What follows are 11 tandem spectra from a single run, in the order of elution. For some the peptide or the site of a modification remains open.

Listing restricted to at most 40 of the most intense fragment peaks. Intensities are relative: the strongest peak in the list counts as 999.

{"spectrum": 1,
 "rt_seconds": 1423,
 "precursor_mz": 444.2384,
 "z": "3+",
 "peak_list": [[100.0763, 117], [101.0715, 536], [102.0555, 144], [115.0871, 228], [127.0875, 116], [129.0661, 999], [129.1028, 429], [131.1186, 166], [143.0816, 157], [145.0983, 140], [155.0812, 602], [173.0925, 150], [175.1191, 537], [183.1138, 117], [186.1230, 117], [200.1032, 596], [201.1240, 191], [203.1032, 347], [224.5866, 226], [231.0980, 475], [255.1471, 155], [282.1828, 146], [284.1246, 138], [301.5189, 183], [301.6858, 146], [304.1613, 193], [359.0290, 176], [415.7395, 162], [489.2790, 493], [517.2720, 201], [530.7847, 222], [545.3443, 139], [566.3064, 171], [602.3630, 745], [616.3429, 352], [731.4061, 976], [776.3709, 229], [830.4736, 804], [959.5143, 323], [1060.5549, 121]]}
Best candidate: AGAATEVELK[+57.0215]ER
Probability correct: 90%
Modifications: carbamidomethylation on K10
Cleavages seen: 10 of 11
Observed mass: 1329.693 Da
Residues whose order the peaks leave open: A1-G2
Annotated peaks: 175.1191 y1, 304.1613 y2, 489.2790 y3, 602.3630 y4, 301.6858 y4++, 731.4061 y5, 830.4736 y6, 415.7395 y6++, 959.5143 y7, 1060.5549 y8, 530.7847 y8++, 566.3064 y9++, 129.0661 b2, 200.1032 b3, 101.0715 a2, 115.0871 int. AA-CO, 143.0816 int. AA, 145.0983 int. AT-CO, 155.0812 int. AT-H2O, 173.0925 int. AT, 203.1032 int. TE-CO, 231.0980 int. TE, 102.0555 imm(E)

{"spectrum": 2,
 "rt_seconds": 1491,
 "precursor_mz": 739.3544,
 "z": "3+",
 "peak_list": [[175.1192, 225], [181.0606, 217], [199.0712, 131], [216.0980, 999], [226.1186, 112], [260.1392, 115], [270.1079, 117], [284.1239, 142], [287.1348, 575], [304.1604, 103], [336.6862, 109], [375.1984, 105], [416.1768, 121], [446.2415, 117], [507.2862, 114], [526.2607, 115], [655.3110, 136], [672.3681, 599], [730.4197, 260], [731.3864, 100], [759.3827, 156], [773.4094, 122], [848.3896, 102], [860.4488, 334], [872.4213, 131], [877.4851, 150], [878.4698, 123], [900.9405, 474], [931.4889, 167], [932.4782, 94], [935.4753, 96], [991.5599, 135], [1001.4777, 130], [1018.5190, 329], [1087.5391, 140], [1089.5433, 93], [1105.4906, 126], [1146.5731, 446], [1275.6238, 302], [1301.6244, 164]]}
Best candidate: SQAEPADGK[+57.0215]EGASASTPSLAER
Probability correct: 70%
Lower-ranked matches: none of these (30%)
Observed mass: 2215.041 Da
Annotated peaks: 175.1192 y1, 304.1604 y2, 375.1984 y3, 672.3681 y6, 336.6862 y6++, 773.4094 y7, 860.4488 y8, 931.4889 y9, 1018.5190 y10, 1089.5433 y11, 1146.5731 y12, 1275.6238 y13, 759.3827 y15++, 900.9405 y18++, 216.0980 b2, 287.1348 b3, 416.1768 b4, 1001.4777 y10-NH3, 199.0712 b2-NH3, 270.1079 b3-NH3, 284.1239 int. PAD, 526.2607 int. PADGK[+57.0215]

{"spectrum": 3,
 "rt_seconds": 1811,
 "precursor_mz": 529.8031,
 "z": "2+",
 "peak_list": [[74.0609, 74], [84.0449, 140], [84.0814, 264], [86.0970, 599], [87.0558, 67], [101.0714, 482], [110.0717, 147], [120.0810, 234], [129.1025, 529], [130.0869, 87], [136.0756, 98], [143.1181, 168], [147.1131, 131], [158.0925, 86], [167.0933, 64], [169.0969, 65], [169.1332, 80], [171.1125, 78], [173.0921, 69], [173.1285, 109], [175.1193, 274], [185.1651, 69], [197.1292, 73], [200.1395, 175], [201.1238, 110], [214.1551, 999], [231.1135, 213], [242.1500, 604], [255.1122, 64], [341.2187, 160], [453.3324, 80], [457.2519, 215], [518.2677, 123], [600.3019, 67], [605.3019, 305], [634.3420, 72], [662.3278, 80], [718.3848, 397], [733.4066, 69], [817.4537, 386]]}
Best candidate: [+57.0215]-ALVLSGGAGTR
Probability correct: 70%
Lower-ranked matches: none of these (30%)
Observed mass: 1057.592 Da
Annotated peaks: 175.1193 y1, 518.2677 y6, 605.3019 y7, 718.3848 y8, 817.4537 y9, 242.1500 b2, 341.2187 b3, 158.0925 y1-NH3, 101.0714 a1, 214.1551 a2, 173.1285 int. LS-CO, 201.1238 int. LS, 74.0609 imm(T), 86.0970 imm(L/I)

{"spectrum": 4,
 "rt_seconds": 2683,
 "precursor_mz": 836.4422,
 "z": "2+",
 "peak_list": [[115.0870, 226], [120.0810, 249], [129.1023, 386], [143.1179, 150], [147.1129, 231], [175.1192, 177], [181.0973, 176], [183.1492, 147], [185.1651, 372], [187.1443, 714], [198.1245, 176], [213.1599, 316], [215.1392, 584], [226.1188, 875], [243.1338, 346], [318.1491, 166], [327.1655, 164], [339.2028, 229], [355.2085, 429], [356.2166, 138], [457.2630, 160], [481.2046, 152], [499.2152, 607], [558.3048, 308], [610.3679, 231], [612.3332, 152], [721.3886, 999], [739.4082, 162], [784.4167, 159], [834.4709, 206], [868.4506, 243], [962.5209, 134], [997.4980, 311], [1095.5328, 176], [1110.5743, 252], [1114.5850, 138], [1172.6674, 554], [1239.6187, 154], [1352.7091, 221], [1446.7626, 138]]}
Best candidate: VAEEKADSLGLPGWAK via the M+1 peak
Probability correct: 60%
Lower-ranked matches: APGTDGATAAALRRTDK (10%); none of these (30%)
Observed mass: 1670.870 Da (M+1 peak)
Annotated peaks for the leading candidate: 147.1129 y1, 558.3048 y5, 1114.5850 y11, 129.1023 y1-H2O, 143.1179 a2

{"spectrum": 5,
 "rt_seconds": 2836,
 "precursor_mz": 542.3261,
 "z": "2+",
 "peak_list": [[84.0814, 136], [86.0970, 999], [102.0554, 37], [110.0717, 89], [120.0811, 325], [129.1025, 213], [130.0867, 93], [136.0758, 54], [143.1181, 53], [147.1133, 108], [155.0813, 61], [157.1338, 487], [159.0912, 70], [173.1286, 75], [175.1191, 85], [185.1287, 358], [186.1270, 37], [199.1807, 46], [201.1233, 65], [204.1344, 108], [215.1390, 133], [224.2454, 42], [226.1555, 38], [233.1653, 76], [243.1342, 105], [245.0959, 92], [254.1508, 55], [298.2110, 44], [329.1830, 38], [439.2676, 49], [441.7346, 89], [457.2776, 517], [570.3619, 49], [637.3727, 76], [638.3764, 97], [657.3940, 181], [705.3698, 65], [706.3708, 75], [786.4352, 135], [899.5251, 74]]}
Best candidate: ALLESLPGVGK
Probability correct: 99%
Modifications: none
Cleavages seen: 7 of 10
Observed mass: 1082.638 Da
Residues whose order the peaks leave open: A1-L2, P7-V9
Annotated peaks: 147.1133 y1, 204.1344 y2, 457.2776 y5, 570.3619 y6, 657.3940 y7, 786.4352 y8, 899.5251 y9, 185.1287 b2, 298.2110 b3, 129.1025 y1-H2O, 130.0867 y1-NH3, 157.1338 a2, 155.0813 int. PG, 173.1286 int. SL-CO, 201.1233 int. SL, 215.1390 int. LE-CO, 243.1342 int. LE, 254.1508 int. PGV, 84.0814 imm(K-NH3), 86.0970 imm(L/I), 102.0554 imm(E)

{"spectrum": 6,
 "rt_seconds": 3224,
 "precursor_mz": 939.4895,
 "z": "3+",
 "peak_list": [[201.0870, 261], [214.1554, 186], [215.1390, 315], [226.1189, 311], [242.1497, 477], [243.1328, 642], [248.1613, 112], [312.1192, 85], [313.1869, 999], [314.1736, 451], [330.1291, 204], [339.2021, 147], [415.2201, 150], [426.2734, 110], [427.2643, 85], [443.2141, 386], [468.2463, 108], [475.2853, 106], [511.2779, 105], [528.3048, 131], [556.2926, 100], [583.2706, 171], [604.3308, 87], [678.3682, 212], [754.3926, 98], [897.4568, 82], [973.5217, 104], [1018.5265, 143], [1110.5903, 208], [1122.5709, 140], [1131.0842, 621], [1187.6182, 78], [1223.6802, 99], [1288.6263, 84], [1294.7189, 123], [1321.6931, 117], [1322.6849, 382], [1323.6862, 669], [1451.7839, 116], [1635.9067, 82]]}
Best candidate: LEAELPQLEDQQQALHQQLEQVTK
Probability correct: 99%
Modifications: none
Cleavages seen: 13 of 23
Observed mass: 2815.447 Da
Residues whose order the peaks leave open: L1-E2, P6-Q7, L8-E9, D10-Q13, Q17-L19, Q21-V22, T23-K24
Annotated peaks: 248.1613 y2, 475.2853 y4, 604.3308 y5, 973.5217 y8, 1110.5903 y9, 1223.6802 y10, 1294.7189 y11, 897.4568 y15++, 1018.5265 y17++, 1131.0842 y19++, 1187.6182 y20++, 243.1328 b2, 314.1736 b3, 443.2141 b4, 556.2926 b5, 1122.5709 y19-NH3++, 215.1390 a2, 415.2201 a4, 528.3048 a5, 201.0870 int. EA, 214.1554 int. QL-CO, 226.1189 int. PQ, 242.1497 int. QL, 312.1192 int. EAE-H2O, 313.1869 int. QAL, 330.1291 int. EAE, 339.2021 int. LPQ, 468.2463 int. ELPQ, 583.2706 int. PQLED

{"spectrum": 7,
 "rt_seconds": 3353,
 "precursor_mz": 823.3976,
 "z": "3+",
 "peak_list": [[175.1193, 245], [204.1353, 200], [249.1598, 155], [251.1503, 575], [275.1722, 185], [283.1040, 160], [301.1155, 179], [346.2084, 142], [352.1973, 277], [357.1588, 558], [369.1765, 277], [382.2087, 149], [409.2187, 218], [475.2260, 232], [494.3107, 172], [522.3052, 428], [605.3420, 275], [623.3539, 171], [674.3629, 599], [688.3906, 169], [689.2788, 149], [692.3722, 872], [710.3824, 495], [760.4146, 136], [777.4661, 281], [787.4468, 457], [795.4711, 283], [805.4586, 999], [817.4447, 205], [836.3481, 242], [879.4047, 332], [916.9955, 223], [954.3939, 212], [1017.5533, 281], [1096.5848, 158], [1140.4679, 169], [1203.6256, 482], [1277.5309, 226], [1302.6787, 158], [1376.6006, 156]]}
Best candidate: C[+57.0215]PVC[+57.0215]ATFEQAVGETVEKDVAAGK via the M+2 peak
Probability correct: 99%
Modifications: carbamidomethylation on C1 and carbamidomethylation on C4
Cleavages seen: 11 of 22
Observed mass: 2467.171 Da (M+2 peak)
Residues whose order the peaks leave open: C1-V3, C4-T6, E8-A10, G12-E13, T14-V15, K17-V19, G22-K23
Annotated peaks: 204.1353 y2, 275.1722 y3, 346.2084 y4, 688.3906 y7, 817.4447 y8, 409.2187 y8++, 1017.5533 y10, 1203.6256 y12, 1302.6787 y13, 357.1588 b3, 689.2788 b6, 836.3481 b7

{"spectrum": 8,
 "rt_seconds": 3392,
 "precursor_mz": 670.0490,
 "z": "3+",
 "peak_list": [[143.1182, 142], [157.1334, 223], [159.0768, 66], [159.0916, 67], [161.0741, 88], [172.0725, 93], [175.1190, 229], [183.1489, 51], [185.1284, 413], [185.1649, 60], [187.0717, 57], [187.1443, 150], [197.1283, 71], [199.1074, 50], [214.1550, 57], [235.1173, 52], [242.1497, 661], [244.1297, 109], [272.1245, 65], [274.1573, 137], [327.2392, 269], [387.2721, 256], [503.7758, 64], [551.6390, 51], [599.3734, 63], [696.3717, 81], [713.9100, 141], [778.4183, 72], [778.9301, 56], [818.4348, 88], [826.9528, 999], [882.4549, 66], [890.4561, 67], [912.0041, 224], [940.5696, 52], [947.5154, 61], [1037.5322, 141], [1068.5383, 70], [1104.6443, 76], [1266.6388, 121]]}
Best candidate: LAGLPQ[+0.9840]AEREQVVLDLVR via the M+1 peak
Probability correct: 35%
Lower-ranked matches: none of these (65%)
Observed mass: 2007.125 Da (M+1 peak)
Annotated peaks: 175.1190 y1, 387.2721 y3, 713.9100 y12++, 778.4183 y13++, 826.9528 y14++, 912.0041 y16++, 947.5154 y17++, 185.1284 b2, 242.1497 b3, 818.4348 y14-NH3++, 157.1334 a2, 214.1550 a3

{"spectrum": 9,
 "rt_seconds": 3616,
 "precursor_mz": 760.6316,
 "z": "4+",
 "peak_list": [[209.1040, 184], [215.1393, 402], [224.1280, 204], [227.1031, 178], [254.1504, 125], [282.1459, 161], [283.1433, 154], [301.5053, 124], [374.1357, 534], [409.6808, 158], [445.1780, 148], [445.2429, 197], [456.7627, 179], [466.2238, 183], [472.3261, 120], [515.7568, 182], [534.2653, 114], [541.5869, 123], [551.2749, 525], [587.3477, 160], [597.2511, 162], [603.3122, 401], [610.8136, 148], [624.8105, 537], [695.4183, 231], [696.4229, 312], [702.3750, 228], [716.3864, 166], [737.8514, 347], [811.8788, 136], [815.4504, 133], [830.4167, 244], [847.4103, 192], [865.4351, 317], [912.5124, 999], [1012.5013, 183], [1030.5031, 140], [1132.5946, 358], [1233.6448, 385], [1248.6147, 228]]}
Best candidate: HSAEQGAHLVAFPEM[+15.9949]ALTGYPVEDLALR via the M+1 peak
Probability correct: 99%
Modifications: oxidation on M15
Cleavages seen: 14 of 27
Observed mass: 3038.497 Da (M+1 peak)
Residues whose order the peaks leave open: H1-H8, M15-L17, G19-Y20, L25-R28
Annotated peaks: 472.3261 y4, 587.3477 y5, 716.3864 y6, 815.4504 y7, 912.5124 y8, 456.7627 y8++, 1132.5946 y10, 1233.6448 y11, 847.4103 y15++, 409.6808 b8++, 466.2238 b9++, 1030.5031 b10, 515.7568 b10++, 551.2749 b11++, 1248.6147 b12, 624.8105 b12++, 737.8514 b14++, 1012.5013 b10-H2O, 209.1040 int. AH, 215.1393 int. LT, 227.1031 int. PE, 374.1357 int. PEM[+15.9949]

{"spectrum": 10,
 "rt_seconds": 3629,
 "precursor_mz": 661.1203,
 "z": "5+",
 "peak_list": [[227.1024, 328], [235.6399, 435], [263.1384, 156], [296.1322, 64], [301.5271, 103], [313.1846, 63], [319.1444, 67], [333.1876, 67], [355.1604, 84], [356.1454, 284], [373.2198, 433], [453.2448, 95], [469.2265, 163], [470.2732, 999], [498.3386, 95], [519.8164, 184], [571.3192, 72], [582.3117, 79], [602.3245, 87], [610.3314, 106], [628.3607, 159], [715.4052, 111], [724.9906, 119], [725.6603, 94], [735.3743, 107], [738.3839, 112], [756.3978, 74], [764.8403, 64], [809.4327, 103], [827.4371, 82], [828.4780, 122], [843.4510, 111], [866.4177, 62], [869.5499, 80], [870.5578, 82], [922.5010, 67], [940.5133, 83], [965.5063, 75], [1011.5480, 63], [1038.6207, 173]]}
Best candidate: TSPEELIAAAHSSC[+57.0215]FNMAFSHALAGAGTPPTR via the M+2 peak
Probability correct: 60%
Lower-ranked matches: none of these (40%)
Observed mass: 3300.565 Da (M+2 peak)
Annotated peaks: 373.2198 y3, 470.2732 y4, 235.6399 y4++, 571.3192 y5, 756.3978 y8, 827.4371 y9, 940.5133 y10, 1011.5480 y11, 453.2448 y4-NH3, 610.3314 y6-H2O, 738.3839 y8-H2O, 809.4327 y9-H2O, 922.5010 y10-H2O, 227.1024 int. PE, 313.1846 int. ALAG, 356.1454 int. PEE, 469.2265 int. PEEL, 582.3117 int. PEELI

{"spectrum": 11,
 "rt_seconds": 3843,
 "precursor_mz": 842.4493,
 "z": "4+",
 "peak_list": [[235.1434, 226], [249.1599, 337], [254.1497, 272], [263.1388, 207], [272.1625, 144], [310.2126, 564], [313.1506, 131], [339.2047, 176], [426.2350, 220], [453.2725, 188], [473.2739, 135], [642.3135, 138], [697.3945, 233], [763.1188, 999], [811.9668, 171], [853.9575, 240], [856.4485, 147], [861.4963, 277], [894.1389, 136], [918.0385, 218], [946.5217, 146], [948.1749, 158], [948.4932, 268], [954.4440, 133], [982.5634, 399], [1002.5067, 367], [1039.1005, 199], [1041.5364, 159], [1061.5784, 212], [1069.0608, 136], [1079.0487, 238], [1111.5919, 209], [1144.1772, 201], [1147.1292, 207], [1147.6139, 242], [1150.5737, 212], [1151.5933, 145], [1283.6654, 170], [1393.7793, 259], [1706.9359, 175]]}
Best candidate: SGAPLVYLDSAATTQK[+57.0215]PLQVLDAERDFYLK
Probability correct: 40%
Lower-ranked matches: none of these (60%)
Observed mass: 3365.768 Da
Annotated peaks: 1041.5364 y8, 1706.9359 y14, 853.9575 y14++, 946.5217 y15++, 1111.5919 y18++, 1147.1292 y19++, 1283.6654 y22++, 948.1749 y24+++, 313.1506 b4, 426.2350 b5

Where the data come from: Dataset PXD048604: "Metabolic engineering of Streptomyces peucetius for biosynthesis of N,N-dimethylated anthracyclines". The sample comes from Streptomyces peucetius subsp. caesius. Proteins were cut into peptides with trypsin. Instrument: Q Exactive HF (fragmentation by HCD).